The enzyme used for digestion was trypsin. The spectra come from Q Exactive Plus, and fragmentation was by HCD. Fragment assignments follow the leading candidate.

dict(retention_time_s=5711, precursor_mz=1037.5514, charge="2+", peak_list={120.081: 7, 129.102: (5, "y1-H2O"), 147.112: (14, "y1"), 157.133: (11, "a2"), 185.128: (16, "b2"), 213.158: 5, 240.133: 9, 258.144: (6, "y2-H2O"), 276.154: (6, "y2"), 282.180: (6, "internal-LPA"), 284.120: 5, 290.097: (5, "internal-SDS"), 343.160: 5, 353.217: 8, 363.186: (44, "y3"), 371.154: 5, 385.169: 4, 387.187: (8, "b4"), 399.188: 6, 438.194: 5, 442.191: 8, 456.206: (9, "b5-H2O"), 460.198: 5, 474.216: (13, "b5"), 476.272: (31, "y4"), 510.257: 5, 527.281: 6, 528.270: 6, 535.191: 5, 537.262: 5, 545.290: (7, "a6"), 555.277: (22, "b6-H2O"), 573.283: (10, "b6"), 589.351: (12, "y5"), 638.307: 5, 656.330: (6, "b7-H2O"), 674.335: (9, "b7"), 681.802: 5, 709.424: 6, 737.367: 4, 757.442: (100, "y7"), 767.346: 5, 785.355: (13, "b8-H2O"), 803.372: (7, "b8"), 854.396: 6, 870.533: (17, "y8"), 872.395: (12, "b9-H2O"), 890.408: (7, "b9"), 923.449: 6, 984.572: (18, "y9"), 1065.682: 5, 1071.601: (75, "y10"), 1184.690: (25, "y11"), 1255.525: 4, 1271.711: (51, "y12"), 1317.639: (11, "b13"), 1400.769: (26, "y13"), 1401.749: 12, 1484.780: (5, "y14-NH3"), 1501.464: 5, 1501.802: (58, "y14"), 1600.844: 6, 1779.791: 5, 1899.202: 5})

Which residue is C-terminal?
K (lysine).

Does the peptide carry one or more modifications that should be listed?
Negative.

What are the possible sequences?
ALSDSVTESISNLPALLSEK
Assignment confidence: 0.99

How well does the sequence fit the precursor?
The deviation from the calculated m/z of 1037.5493 is +2.0 ppm.

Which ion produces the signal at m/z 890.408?
mz=890.408; ion=b9; description=the first 9 residues (ALSDSVTES), charge 1+